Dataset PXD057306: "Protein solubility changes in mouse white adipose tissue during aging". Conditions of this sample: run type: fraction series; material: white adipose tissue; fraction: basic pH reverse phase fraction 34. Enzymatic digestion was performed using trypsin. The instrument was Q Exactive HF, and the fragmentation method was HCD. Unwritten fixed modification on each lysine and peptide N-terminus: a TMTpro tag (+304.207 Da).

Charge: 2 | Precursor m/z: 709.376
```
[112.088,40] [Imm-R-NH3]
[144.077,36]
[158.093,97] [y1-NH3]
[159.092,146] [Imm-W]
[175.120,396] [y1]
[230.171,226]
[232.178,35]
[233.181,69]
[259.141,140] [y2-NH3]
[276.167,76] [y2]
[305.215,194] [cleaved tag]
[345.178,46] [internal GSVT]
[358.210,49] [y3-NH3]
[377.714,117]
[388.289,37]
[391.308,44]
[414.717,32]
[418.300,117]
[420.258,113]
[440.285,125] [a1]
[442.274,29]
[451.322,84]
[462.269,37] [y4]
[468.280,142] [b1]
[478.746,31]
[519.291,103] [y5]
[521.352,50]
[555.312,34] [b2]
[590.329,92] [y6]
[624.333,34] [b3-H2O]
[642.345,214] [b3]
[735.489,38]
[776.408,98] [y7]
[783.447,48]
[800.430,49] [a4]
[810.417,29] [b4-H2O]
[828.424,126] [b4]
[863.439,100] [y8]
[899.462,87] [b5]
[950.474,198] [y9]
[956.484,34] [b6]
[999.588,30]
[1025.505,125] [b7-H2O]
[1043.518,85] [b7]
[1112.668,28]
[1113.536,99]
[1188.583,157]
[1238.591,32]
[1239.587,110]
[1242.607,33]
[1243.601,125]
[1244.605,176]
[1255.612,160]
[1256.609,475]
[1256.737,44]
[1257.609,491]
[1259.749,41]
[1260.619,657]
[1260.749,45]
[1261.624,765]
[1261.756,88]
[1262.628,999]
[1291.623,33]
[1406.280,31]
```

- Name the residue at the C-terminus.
  The residue is arginine (R).

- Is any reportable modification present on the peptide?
  Modifications to report: none.

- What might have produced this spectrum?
  YSSWAGSVTR [0.99]

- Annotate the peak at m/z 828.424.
  It is b4 at m/z 828.424: the first 4 residues (YSSW), charge 1+.

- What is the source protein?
  Complement component C7 (C7, D3YXF5), residues 403 to 412.

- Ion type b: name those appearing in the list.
  b1, b2, b3, b4, b5, b6 and b7.

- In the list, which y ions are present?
  y1, y2, y4, y5, y6, y7, y8 and y9.